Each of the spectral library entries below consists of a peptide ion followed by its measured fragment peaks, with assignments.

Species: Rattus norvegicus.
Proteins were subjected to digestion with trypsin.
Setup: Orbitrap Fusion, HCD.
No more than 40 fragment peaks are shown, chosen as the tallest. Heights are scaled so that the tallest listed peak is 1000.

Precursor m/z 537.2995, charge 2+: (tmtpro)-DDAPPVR
Mz 173.502 Int 132;
Mz 175.119 Int 414 <y(1)>;
Mz 230.170 Int 93;
Mz 233.180 Int 56;
Mz 272.172 Int 38;
Mz 294.181 Int 35 <internal PPV>;
Mz 305.214 Int 73 <intact tag>;
Mz 323.225 Int 71;
Mz 351.235 Int 48;
Mz 352.182 Int 46;
Mz 354.214 Int 44 <y(3)-NH3>;
Mz 371.214 Int 47;
Mz 392.703 Int 42;
Mz 408.260 Int 86;
Mz 420.241 Int 111 <b(1)>;
Mz 428.221 Int 34;
Mz 451.266 Int 206 <y(4)-NH3>;
Mz 451.320 Int 182;
Mz 468.293 Int 163 <y(4)>;
Mz 511.177 Int 41;
Mz 535.268 Int 379 <b(2)>;
Mz 539.330 Int 1000 <y(5)>;
Mz 562.351 Int 61;
Mz 564.404 Int 57;
Mz 606.305 Int 424 <b(3)>;
Mz 654.356 Int 191 <y(6)>;
Mz 661.420 Int 37;
Mz 703.357 Int 36 <b(4)>;
Mz 725.409 Int 44;
Mz 726.913 Int 34;
Mz 727.415 Int 45;
Mz 727.916 Int 54;
Mz 728.416 Int 61;
Mz 895.430 Int 39;
Mz 901.445 Int 45;
Mz 912.454 Int 126;
Mz 913.454 Int 223;
Mz 916.464 Int 135;
Mz 917.467 Int 209;
Mz 918.473 Int 231
Match probability: 95%

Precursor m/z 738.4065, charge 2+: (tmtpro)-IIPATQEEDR
Mz 158.092 Int 105 <y(1)-NH3>;
Mz 173.498 Int 163;
Mz 175.119 Int 828 <y(1)>;
Mz 230.170 Int 294;
Mz 233.180 Int 124;
Mz 272.172 Int 161;
Mz 290.146 Int 264 <y(2)>;
Mz 305.214 Int 367 <intact tag>;
Mz 362.236 Int 130;
Mz 390.303 Int 409 <a(1)>;
Mz 407.257 Int 93;
Mz 418.298 Int 1000 <b(1)>;
Mz 419.188 Int 191 <y(3)>;
Mz 419.257 Int 82;
Mz 448.284 Int 141;
Mz 451.320 Int 147;
Mz 476.279 Int 537;
Mz 508.305 Int 125;
Mz 527.246 Int 111 <internal PATQE>;
Mz 531.382 Int 678 <b(2)>;
Mz 595.352 Int 164;
Mz 607.373 Int 110;
Mz 623.347 Int 180;
Mz 625.384 Int 299;
Mz 656.288 Int 84 <internal PATQEE>;
Mz 694.441 Int 99;
Mz 721.383 Int 101;
Mz 771.315 Int 132;
Mz 928.401 Int 120 <y(8)-NH3>;
Mz 945.427 Int 726 <y(8)>;
Mz 1058.511 Int 314 <y(9)>;
Mz 1246.641 Int 95;
Mz 1297.642 Int 92;
Mz 1298.644 Int 102;
Mz 1303.659 Int 112;
Mz 1314.667 Int 441;
Mz 1315.666 Int 635;
Mz 1318.677 Int 417;
Mz 1319.679 Int 551;
Mz 1320.684 Int 629
Match probability: 99%

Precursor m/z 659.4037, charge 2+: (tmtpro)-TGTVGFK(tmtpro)
Mz 158.092 Int 67;
Mz 173.502 Int 71;
Mz 175.119 Int 312;
Mz 230.170 Int 344;
Mz 232.177 Int 71;
Mz 233.180 Int 115;
Mz 296.135 Int 79;
Mz 305.214 Int 294 <intact tag>;
Mz 406.262 Int 157 <b(1)>;
Mz 419.257 Int 115 <y(5)-H2O++>;
Mz 451.320 Int 305 <y(1)>;
Mz 463.283 Int 64 <b(2)>;
Mz 530.325 Int 135;
Mz 546.307 Int 109;
Mz 550.297 Int 71;
Mz 557.340 Int 1000;
Mz 562.317 Int 65;
Mz 564.331 Int 175 <b(3)>;
Mz 589.338 Int 63;
Mz 598.388 Int 71 <y(2)>;
Mz 655.409 Int 277 <y(3)>;
Mz 663.399 Int 144 <b(4)>;
Mz 720.421 Int 113 <b(5)>;
Mz 754.478 Int 85 <y(4)>;
Mz 762.377 Int 231;
Mz 788.412 Int 83;
Mz 867.488 Int 70 <b(6)>;
Mz 912.547 Int 95 <y(6)>;
Mz 1156.593 Int 182;
Mz 1156.666 Int 94;
Mz 1157.592 Int 200;
Mz 1157.666 Int 166;
Mz 1159.599 Int 111;
Mz 1160.602 Int 179;
Mz 1160.676 Int 113;
Mz 1161.605 Int 233;
Mz 1161.681 Int 130;
Mz 1162.610 Int 354;
Mz 1162.684 Int 155;
Mz 1163.685 Int 162
Match probability: 99%

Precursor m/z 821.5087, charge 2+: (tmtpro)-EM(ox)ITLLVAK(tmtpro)
Mz 120.081 Int 181;
Mz 173.497 Int 312;
Mz 173.502 Int 385;
Mz 175.119 Int 173;
Mz 230.170 Int 596;
Mz 232.177 Int 107;
Mz 233.180 Int 185;
Mz 305.215 Int 367 <intact tag>;
Mz 388.288 Int 154;
Mz 406.262 Int 161 <a(1)>;
Mz 420.242 Int 211;
Mz 434.257 Int 390 <b(1)>;
Mz 451.320 Int 913 <y(1)>;
Mz 517.294 Int 155 <b(2)-CH4SO>;
Mz 522.357 Int 586 <y(2)>;
Mz 550.388 Int 100;
Mz 576.368 Int 143;
Mz 581.293 Int 173 <b(2)>;
Mz 621.426 Int 373 <y(3)>;
Mz 630.378 Int 162 <b(3)-CH4SO>;
Mz 647.367 Int 287;
Mz 694.377 Int 121 <b(3)>;
Mz 731.426 Int 164 <b(4)-CH4SO>;
Mz 734.510 Int 285 <y(4)>;
Mz 750.415 Int 97;
Mz 778.408 Int 264;
Mz 789.509 Int 1000 <precursor-CH4SO++>;
Mz 795.425 Int 100 <b(4)>;
Mz 844.509 Int 274 <b(5)-CH4SO>;
Mz 847.593 Int 165 <y(5)>;
Mz 865.547 Int 264;
Mz 908.508 Int 209 <b(5)>;
Mz 948.641 Int 139 <y(6)>;
Mz 957.593 Int 412 <b(6)-CH4SO>;
Mz 1021.592 Int 193 <b(6)>;
Mz 1056.662 Int 231 <b(7)-CH4SO>;
Mz 1127.699 Int 112 <b(8)-CH4SO>;
Mz 1144.759 Int 112 <y(8)-CH4SO>;
Mz 1421.889 Int 145;
Mz 1422.895 Int 230
Match probability: 99%